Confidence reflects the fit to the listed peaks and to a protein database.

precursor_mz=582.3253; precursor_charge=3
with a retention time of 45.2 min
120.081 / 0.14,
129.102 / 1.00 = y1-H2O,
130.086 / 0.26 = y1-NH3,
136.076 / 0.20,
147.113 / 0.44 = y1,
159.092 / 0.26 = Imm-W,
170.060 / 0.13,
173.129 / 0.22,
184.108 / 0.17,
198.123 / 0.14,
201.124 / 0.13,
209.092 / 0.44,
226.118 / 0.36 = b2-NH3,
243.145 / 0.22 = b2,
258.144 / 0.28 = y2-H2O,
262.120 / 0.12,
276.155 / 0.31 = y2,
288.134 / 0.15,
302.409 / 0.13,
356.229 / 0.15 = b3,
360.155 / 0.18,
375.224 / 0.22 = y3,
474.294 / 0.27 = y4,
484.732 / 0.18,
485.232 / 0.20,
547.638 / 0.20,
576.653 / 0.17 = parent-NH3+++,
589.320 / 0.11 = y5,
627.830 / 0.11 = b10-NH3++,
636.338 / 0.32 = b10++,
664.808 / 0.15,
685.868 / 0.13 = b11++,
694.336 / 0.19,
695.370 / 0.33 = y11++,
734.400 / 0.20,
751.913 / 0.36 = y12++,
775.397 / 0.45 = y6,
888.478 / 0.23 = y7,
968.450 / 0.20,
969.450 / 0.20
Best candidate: NKLTQSK[+57.0215]IWDVVEK
Certainty: fair
Measured neutral mass: 1743.954 Da

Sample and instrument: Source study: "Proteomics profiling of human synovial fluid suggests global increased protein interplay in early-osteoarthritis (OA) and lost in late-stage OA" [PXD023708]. Sample origin: Homo sapiens. Conditions of this sample: material: synovial fluid; clinical group: knee osteoarthritis. Proteolytic enzyme: trypsin. How were the spectra acquired? On Q Exactive HF-X, using HCD.